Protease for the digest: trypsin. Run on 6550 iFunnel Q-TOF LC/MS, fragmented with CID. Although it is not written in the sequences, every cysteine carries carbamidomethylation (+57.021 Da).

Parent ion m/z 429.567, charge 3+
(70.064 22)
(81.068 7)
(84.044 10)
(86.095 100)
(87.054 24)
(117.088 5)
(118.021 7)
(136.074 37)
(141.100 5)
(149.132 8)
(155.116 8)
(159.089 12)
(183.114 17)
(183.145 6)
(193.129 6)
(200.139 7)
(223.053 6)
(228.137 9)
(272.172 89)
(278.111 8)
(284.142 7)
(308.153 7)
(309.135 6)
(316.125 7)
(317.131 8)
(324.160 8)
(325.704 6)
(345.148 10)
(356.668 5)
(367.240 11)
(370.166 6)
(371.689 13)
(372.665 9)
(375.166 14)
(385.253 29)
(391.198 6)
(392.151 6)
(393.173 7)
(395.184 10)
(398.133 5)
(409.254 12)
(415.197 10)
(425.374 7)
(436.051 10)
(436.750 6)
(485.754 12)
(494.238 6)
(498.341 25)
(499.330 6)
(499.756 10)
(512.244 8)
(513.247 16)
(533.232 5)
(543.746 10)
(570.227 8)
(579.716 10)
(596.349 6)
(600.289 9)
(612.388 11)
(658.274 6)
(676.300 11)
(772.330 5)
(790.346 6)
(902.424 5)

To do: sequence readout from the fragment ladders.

A precursor at m/z 429.567 with charge 3+ means a neutral mass of 1285.679 Da.

Stepping through the y ions from the C-terminus, beginning from water plus a proton (19.018):
y2 272.172: +253.154 = perhaps P + R (order unknown)
y3 385.253: +113.081 = L/I
y4 498.341: +113.088 = L/I
y5 612.388: +114.047 = N
Gap between the last y ion and the whole peptide (MH+): 674.30 = a gap, not read here

b series from the N-terminal end, starting value H+ (1.007):
b2 316.125: +315.118 = perhaps E + W (order unknown)
b3 415.197: +99.072 = V
b4 512.244: +97.047 = P
b? 902.424: +390.180 = a gap, not read here
Step from the last b ion to MH+ less water: 366.25 = a gap, not read here

Joining the ladders at b 512.244 and y 612.388: 163.06 = Y

Partial sequence: {315.118}VPYNLL{253.154}. Each L may be isoleucine.

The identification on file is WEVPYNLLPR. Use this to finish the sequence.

WE accounts for the 315.118 gap (calc. 315.122).
PR accounts for the 253.154 gap (calc. 253.154).
Peptide mass: 1285.682 Da (calculated).

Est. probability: 99%
Assigned peaks:
m/z 272.172: y2
m/z 385.253: y3
m/z 193.129: y3^2+
m/z 498.341: y4
m/z 612.388: y5
m/z 436.750: y7^2+
m/z 316.125: b2
m/z 415.197: b3
m/z 512.244: b4
m/z 902.424: b7
m/z 367.240: y3-18
m/z 494.238: b4-18
m/z 772.330: b6-17
m/z 278.111: internal YN
m/z 375.166: internal PYN
m/z 391.198: internal YNL
m/z 70.064: immonium P
m/z 84.044: immonium E-18
m/z 86.095: immonium L/I
m/z 87.054: immonium N
m/z 136.074: immonium Y
m/z 159.089: immonium W